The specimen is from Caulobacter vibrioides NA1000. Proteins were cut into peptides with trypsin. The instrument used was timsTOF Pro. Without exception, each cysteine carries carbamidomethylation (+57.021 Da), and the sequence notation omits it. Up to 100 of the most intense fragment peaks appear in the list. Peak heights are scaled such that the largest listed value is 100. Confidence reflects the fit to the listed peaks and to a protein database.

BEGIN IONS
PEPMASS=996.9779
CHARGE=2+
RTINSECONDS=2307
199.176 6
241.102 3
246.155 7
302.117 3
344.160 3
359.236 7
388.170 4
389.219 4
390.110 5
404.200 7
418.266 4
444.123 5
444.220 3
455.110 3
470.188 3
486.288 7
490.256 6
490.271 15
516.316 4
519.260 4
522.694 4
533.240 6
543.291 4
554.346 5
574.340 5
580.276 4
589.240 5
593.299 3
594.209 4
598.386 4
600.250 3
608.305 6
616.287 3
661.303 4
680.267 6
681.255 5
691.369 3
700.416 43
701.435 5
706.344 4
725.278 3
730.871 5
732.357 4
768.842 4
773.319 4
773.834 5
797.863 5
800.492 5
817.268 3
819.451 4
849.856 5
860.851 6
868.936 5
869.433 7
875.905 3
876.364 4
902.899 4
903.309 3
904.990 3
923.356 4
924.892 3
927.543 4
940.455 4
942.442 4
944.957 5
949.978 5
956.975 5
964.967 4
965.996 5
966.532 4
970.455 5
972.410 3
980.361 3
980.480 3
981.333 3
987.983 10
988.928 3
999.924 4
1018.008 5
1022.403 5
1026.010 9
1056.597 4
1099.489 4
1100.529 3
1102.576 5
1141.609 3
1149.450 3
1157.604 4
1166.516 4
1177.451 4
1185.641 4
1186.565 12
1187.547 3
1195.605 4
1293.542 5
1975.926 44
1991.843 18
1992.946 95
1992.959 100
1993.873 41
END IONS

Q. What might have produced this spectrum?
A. QQFEQM(+15.99)EEQVPLMLAR
Match probability: 99%

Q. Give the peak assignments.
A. 246.155 [y2+] | 359.236 [y3+] | 490.271 [y4+] | 700.416 [y6+] | 927.543 [y8+] | 1056.597 [y9+] | 1185.641 [y10+] | 730.871 [y12++] | 868.936 [y14++] | 404.200 [b3+] | 533.240 [b4+] | 661.303 [b5+] | 1293.542 [b10+] | 1177.451 [b9-NH3+] | 987.983 [parent-H2O++] | 1992.959 [parent+] | 869.433 [y14++ iso1]

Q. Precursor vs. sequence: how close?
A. The calculated value is m/z 996.9795, and the resulting error is -1.6 ppm.

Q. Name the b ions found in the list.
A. b3, b4, b5 and b10.

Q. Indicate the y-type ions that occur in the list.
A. y2, y3, y4, y6, y8, y9, y10, y12 and y14.

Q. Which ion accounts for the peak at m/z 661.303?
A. The peak at m/z 661.303 comes from b5+, that is, the first 5 residues (QQFEQ), charge 1+.